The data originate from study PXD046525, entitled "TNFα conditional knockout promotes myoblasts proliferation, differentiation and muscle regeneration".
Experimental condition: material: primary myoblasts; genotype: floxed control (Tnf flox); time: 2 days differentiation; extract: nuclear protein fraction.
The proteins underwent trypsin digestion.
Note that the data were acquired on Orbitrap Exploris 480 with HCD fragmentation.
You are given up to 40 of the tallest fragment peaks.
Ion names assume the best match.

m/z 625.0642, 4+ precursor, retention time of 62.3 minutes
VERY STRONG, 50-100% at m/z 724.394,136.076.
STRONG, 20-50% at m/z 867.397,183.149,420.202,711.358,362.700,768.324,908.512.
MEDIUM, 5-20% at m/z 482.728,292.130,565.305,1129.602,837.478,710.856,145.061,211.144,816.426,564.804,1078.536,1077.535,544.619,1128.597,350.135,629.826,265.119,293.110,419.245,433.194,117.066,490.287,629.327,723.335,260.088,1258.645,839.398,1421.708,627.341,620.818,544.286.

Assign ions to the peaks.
{"y_3": 419.25, "y_5": 627.34, "y_6": 724.39, "y_6^2": 362.70, "y_7": 837.48, "y_8": 908.51, "y_10": 1128.60, "y_10^2": 564.80, "y_11^2": 629.33, "y_12^2": 710.86, "y_14^3": 544.29, "b_2": 145.06, "b_3": 260.09, "b_8": 768.32, "b_9": 867.40, "b_10^2": 482.73, "b_11": 1077.54, "a_2": 117.07, "a_9": 839.40, "internal PI-CO": 183.15, "internal PI": 211.14, "internal GYA": 292.13, "internal YEG": 350.14, "internal PIYEGY": 723.34, "imm(Y)": 136.08, "y_10^2 13C": 565.31, "y_11^2 13C": 629.83, "y_12^2 13C": 711.36, "b_11 13C": 1078.54, "y_10 13C": 1129.60}

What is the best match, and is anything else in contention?
- SGDGVTHNVPIYEGYALPHAIMR - 99%

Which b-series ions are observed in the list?
b2, b3, b8, b9, b10 and b11.

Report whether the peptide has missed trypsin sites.
Missed cleavages: none.

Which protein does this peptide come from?
Actin, alpha skeletal muscle (Acta1, P68134), residues 157 to 179; the same sequence is also encoded elsewhere (other genes: 4).